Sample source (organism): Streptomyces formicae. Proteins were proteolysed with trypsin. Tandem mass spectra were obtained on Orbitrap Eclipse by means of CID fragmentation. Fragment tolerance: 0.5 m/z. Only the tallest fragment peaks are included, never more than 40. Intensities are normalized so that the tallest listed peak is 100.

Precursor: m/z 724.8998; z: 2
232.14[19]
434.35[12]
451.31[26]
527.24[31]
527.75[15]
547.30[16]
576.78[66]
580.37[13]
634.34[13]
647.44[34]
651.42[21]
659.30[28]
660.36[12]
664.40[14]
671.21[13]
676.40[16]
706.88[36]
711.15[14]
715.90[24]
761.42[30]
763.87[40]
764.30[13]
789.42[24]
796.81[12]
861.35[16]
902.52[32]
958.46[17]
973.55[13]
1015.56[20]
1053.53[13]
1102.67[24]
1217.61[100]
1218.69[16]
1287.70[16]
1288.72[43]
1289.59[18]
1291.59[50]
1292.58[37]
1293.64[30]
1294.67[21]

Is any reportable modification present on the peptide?
Yes. On the peptide: a TMTpro tag on the N-terminus.

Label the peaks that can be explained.
y2 = 232.14; b1 = 434.35; b2 or y5 = 547.30; y6 = 660.36; b3 = 676.40; precursor-18^2 = 715.90; a4 = 761.42; b4 = 789.42; y8 or b5 = 902.52; b6 = 973.55; y9 = 1015.56; b7 = 1102.67; b8 = 1217.61; b8 iso1 = 1218.69

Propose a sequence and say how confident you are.
[TMTpro]-ELEIIAEDGR
ID confidence: 0.99